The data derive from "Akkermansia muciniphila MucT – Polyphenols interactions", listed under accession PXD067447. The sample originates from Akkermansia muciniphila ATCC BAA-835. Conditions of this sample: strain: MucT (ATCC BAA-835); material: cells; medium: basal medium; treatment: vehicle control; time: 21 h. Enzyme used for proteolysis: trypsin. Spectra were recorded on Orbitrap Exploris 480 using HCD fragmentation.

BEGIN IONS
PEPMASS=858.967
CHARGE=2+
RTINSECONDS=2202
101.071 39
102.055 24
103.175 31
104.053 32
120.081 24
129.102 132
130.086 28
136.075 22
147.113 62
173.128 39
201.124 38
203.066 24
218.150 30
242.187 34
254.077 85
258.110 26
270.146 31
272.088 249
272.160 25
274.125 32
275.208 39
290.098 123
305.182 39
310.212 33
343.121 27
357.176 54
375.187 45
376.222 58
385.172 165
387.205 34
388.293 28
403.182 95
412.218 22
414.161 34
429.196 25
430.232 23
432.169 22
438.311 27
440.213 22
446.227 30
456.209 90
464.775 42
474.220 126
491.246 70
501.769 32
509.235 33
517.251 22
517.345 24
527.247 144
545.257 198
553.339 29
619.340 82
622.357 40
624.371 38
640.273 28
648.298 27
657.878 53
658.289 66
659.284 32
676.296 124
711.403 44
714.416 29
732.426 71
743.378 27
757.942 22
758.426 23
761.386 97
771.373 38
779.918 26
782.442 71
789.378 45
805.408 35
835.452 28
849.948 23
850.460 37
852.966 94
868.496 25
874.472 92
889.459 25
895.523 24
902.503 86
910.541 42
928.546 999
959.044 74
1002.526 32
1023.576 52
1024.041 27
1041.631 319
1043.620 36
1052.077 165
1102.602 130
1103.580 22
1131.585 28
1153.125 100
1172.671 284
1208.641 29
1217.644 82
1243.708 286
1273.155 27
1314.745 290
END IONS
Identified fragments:
| m/z | ion |
|---|---|
| 147.11 | y1 +K |
| 218.15 | y2 +A |
| 305.18 | y3 +S |
| 376.22 | y4 +A |
| 491.25 | y5 +D |
| 619.34 | y6 +K |
| 732.43 | y7 +L |
| 928.55 | y9 +PV |
| 464.78 | y9^2 |
| 1041.63 | y10 +L |
| 1172.67 | y11 +M |
| 1243.71 | y12 +A |
| 622.36 | y12^2 |
| 1314.75 | y13 +A |
| 657.88 | y13^2 |
| 714.42 | y14^2 +I |
| 203.07 | b2 +DS |
| 290.10 | b3 +S |
| 403.18 | b4 +I |
| 474.22 | b5 +A |
| 545.26 | b6 +A |
| 676.30 | b7 +M |
| 789.38 | b8 +L |
| 129.10 | y1-H2O |
| 130.09 | y1-NH3 |
| 201.12 | y2-NH3 |
| 910.54 | y9-H2O |
| 272.09 | b3-H2O |
| 385.17 | b4-H2O |
| 456.21 | b5-H2O |
| 527.25 | b6-H2O |
| 658.29 | b7-H2O |
| 771.37 | b8-H2O |
| 375.19 | a4 |
| 446.23 | a5 |
| 648.30 | a7 |
| 761.39 | a8 |
| 242.19 | int. LK |
| 272.16 | int. SIA |
| 310.21 | int. LPV |
| 387.21 | int. IAAM |
| 438.31 | int. PVLK |
| 553.34 | int. PVLKD |
| 624.37 | int. PVLKDA |
| 104.05 | immonium M |
Putative peptide: DSSIAAMLPVLKDASAK (secure)
Modified residues: none
Calculated monoisotopic mass: 1715.9128 Da
Cleavages seen: 14 of 16
Protein: Carboxyl-terminal protease (Amuc_1631, B2UM07)
Organism: Akkermansia muciniphila